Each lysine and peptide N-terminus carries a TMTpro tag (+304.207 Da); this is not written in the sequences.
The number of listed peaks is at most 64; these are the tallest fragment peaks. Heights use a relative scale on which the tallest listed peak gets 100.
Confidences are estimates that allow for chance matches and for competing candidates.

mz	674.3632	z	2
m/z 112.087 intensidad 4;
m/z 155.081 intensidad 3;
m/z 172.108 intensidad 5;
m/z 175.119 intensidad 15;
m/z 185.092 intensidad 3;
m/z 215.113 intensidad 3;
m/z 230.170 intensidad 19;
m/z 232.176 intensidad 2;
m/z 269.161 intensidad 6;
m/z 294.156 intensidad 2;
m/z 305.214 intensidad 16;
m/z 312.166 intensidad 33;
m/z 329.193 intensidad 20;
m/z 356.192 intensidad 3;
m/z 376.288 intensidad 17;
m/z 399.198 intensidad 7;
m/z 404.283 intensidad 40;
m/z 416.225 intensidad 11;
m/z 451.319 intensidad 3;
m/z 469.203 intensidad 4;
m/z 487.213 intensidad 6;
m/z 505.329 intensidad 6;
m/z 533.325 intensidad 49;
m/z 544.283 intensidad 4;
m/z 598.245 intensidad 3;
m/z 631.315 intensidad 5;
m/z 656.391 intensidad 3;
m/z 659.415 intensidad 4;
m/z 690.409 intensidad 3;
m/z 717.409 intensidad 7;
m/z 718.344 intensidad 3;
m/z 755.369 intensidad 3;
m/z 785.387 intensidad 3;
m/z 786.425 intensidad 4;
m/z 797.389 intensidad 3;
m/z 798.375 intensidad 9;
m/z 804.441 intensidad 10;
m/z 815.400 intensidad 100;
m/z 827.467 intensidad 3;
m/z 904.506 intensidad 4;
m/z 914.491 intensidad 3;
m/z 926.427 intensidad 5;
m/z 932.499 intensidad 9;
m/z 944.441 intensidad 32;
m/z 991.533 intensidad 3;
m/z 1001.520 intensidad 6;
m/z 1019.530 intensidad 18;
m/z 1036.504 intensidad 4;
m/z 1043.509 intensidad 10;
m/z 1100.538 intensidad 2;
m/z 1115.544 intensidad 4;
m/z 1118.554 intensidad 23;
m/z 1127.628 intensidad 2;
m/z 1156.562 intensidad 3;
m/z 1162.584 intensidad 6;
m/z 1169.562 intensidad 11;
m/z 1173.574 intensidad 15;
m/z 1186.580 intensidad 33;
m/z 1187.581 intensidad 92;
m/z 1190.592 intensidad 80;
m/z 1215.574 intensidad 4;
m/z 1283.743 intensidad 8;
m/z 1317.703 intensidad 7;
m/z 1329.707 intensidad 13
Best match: VEPSSQSPGR
Est. probability: 99%
Calculated monoisotopic mass: 1346.7115 Da
Precursor mass error: +0.3 ppm
Intensity explained: 54%
Bond coverage: 8 of 9
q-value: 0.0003
Protein: ELKS/Rab6-interacting/CAST family member 1 (Erc1, Q99MI1)
Neutral mass: 1346.712 Da
Stretches of unproven order: P8-G9
Annotation: 112.09 (immonium R-NH3); 155.08 (internal PG); 175.12 (y1); 185.09 (internal PS); 215.11 (y2-NH3); 305.21 (whole tag); 312.17 (y3-NH3); 329.19 (y3); 376.29 (a1); 399.20 (y4-NH3); 404.28 (b1); 416.23 (y4); 487.21 (internal PSSQS); 505.33 (a2); 533.33 (b2); 544.28 (y5); 631.32 (y6); 717.41 (b4); 718.34 (y7); 786.43 (b5-H2O); 797.39 (y8-H2O); 798.38 (y8-NH3); 804.44 (b5); 815.40 (y8); 904.51 (a6); 914.49 (b6-H2O); 926.43 (y9-H2O); 932.50 (b6); 944.44 (y9); 991.53 (a7); 1001.52 (b7-H2O); 1019.53 (b7)

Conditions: The sample was taken from Mus musculus. Sample conditions: strain: C57BL/6J; genotype: wild type; mixed in run: ages 6, 15, 24 and 30 months. The proteins had been digested by trypsin. Mass spectrometer used: Orbitrap Fusion Lumos.